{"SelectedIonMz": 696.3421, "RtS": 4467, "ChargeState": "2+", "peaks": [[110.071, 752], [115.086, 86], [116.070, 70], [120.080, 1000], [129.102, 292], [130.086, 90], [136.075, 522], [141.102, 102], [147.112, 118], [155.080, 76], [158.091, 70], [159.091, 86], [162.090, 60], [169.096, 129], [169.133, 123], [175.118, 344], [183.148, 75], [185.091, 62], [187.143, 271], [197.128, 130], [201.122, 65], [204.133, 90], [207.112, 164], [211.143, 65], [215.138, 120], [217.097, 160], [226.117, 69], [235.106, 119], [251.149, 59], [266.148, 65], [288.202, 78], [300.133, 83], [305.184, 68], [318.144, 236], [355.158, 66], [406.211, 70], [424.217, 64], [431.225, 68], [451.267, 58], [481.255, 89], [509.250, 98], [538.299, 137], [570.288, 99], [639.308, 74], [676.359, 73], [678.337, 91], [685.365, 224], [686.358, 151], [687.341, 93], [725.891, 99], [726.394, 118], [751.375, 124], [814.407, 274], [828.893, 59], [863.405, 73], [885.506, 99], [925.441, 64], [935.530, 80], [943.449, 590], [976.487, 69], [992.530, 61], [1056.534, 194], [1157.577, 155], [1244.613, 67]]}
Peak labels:
y1: 175.118
y2: 288.202
y3: 451.267
y4: 538.299
y5: 685.365
y6: 814.407
y7: 943.449
y8: 1056.534
y9: 1157.577
y10: 1244.613
b2: 235.106
y1-NH3: 158.091
y7-H2O: 925.441
y9-H2O++: 570.288
b2-H2O: 217.097
b3-H2O: 318.144
b4-H2O: 431.225
a2: 207.112
precursor-H2O++: 687.341
int(TI-CO): 187.143
int(TI-H2O): 197.128
int(TI): 215.138
imm. F: 120.080
imm. Y: 136.075
Suggested sequence: FSTIEEFSYIR (confident)
Chemical formula: C65H94N14O20
Taxon: Homo sapiens
Neutral mass: 1390.670 Da
Order not fixed by the main ion series: none

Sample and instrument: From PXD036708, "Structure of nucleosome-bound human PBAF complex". The origin of the sample is Homo sapiens. Structural study of the recombinant 13-subunit human PBAF chromatin remodeling complex bound to an in vitro acetylated nucleosome in the ADP-BeF3 state. Cross-linking mass spectrometry of the PBAF-nucleosome complex supported cryo-EM model building; the three runs are repeat injections of one cross-linked sample. The sample: strain: Expi293F; material: purified recombinant PBAF complex bound to acetylated nucleosome; treatment: DSS cross-linking with ADP-BeF3. Digestion: trypsin. Mass spectrometer: Q Exactive. Fragmentation method: HCD.